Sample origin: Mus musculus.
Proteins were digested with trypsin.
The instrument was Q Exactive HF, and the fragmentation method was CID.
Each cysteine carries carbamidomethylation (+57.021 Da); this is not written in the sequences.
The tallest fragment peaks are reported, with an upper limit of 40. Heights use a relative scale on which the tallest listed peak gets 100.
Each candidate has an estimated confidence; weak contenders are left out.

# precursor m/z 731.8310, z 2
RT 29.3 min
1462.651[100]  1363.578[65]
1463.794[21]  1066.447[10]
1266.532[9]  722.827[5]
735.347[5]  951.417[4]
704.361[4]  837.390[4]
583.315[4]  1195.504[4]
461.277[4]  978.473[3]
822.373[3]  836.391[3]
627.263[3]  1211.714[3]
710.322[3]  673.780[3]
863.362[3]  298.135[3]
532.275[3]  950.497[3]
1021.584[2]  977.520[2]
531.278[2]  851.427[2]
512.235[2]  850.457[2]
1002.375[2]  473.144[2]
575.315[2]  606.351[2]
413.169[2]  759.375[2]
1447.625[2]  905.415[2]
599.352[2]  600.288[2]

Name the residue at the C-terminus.
Lysine, written K.

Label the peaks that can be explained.
461.28 -> y(4), 575.32 -> y(5), 735.35 -> y(6), 836.39 -> y(7), 951.42 -> y(8), 1066.45 -> y(9), 1195.50 -> y(10), 1266.53 -> y(11), 1363.58 -> y(12), 512.24 -> b(5), 627.26 -> b(6), 1002.38 -> b(9), 673.78 -> y(12)-NH3^2, 722.83 -> precursor-H2O^2, 1462.65 -> precursor, 413.17 -> int(PAED)

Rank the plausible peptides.
* VPAEDDTCNSQVK (confidence 0.99)

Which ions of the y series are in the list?
y4, y5, y6, y7, y8, y9, y10, y11 and y12.